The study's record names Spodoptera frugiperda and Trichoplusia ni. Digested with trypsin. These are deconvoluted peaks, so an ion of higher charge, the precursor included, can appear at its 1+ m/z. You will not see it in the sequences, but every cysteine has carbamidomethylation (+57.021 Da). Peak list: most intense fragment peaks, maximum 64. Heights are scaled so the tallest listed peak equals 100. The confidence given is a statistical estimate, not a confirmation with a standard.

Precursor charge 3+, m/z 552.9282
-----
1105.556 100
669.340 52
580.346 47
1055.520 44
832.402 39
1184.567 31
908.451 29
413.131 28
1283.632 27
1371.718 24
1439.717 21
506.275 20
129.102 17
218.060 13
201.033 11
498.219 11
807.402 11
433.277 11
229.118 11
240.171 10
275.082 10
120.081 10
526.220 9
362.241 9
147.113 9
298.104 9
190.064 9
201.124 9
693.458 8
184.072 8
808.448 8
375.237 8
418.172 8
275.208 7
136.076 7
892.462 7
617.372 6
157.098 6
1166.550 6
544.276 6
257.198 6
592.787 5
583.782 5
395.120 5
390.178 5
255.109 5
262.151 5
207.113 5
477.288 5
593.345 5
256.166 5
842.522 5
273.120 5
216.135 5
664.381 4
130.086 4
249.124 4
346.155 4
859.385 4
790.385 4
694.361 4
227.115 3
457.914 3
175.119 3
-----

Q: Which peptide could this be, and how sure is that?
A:
- GCGVVEFTNSEAMKK | 99%

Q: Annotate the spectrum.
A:
- Imm-F, 120.081
- y1-H2O, 129.102
- y1-NH3, 130.086
- y1, 147.113
- a2, 190.064
- b2, 218.060
- int. GVV, 256.166
- y2-H2O, 257.198
- b3, 275.082
- y2, 275.208
- y4, 477.288
- y10-H2O^2, 583.782
- y10^2, 592.787
- y7-NH3, 790.385
- y7, 807.402
- y8, 908.451
- y9, 1055.520
- y10-H2O, 1166.550
- y10, 1184.567
- y11, 1283.632
- y13, 1439.717